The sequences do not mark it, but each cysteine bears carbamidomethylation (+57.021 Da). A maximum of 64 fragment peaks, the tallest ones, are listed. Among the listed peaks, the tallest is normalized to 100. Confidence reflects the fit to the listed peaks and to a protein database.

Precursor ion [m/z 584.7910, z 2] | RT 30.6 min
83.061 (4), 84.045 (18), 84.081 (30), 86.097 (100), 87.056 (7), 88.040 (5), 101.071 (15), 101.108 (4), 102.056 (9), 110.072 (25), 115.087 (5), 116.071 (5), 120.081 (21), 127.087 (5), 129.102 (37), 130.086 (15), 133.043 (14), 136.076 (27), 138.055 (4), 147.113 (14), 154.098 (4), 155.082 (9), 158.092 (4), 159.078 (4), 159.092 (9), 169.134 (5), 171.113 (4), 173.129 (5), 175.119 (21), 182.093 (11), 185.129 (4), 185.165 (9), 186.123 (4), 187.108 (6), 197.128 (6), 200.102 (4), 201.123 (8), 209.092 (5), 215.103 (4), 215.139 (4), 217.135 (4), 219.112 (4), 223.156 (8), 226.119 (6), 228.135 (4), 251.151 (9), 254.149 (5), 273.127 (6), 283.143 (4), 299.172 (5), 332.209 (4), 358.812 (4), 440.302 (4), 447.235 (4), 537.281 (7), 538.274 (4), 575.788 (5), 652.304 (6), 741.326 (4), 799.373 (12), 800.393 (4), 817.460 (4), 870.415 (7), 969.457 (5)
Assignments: 175.119 = y1 +R | 537.281 = y4 +YAQ | 652.304 = y5 +D | 799.373 = y6 +F | 870.415 = y7 +A | 200.102 = b2 +QA | 299.172 = b3 +V | 158.092 = y1-NH3 | 182.093 = b2-H2O | 101.071 = a1 | 575.788 = precursor-H2O++ | 84.045 = imm(Q-NH3) | 88.040 = imm(D) | 120.081 = imm(F) | 136.076 = imm(Y)
Peptide matches:
1) QAVAFDYAQR - 0.99
Modifications: none; Molecular formula: C52H77N15O16; Monoisotopic mass: 1167.5673 Da; From protein: Alpha-mannosidase (RRG08_060865, A0AAE0ZFI8); Residues whose order the peaks leave open: Q1-A2, Y7-Q9

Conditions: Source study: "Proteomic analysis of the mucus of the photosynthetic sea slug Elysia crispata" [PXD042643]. The sample analysed here came from Elysia crispata. The study characterises the protein composition of mucus secreted by the photosynthetic sea slug Elysia crispata. Mucus was collected from laboratory-reared adults as three pooled samples (seven animals each) to assess sampling reproducibility and annotate mucus protein functions. Sample conditions: material: mucus; time: adult. Enzymatic digestion was performed using trypsin. Acquired on Q Exactive with HCD.